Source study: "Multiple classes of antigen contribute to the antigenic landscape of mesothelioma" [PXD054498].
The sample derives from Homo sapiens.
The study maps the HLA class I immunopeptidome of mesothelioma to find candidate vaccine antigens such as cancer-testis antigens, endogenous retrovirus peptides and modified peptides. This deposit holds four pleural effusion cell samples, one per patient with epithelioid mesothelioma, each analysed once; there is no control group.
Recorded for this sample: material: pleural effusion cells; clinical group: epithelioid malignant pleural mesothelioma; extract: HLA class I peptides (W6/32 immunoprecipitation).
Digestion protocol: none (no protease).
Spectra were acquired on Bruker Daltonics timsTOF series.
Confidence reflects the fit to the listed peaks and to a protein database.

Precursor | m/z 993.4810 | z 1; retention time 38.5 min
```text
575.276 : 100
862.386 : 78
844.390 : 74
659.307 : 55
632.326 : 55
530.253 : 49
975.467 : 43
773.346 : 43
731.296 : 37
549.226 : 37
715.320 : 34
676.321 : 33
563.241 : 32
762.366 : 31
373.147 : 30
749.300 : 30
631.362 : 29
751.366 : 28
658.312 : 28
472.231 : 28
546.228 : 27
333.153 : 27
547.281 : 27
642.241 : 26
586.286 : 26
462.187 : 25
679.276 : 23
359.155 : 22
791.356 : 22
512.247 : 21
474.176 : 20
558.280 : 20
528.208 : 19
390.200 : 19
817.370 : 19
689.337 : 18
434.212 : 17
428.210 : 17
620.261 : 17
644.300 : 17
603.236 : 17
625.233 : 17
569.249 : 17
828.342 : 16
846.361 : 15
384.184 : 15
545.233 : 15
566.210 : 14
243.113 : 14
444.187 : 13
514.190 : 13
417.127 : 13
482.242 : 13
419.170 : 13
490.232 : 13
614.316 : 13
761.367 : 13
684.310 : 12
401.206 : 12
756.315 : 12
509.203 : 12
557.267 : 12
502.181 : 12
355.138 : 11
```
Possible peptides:
#1 IEFNATDAL (99%)
Modifications: none
Molecular formula: C44H68N10O16
Bonds covered: 6 of 8
From protein: TIP41-like protein (TIPRL, O75663)
Position in protein: 65-73
Measured neutral mass: 992.474 Da
Peak identities:
333.15  int FNA
359.16  int ATDA
390.20  b3
401.21  y4-H2O
462.19  int EFNA
472.23  y5-H2O
547.28  a5
557.27  b5-H2O
575.28  b5
586.29  y6-H2O
658.31  b6-H2O
659.31  b6-NH3
676.32  b6
751.37  y7
773.35  b7-H2O
791.36  b7
844.39  b8-H2O
862.39  b8
975.47  parent-H2O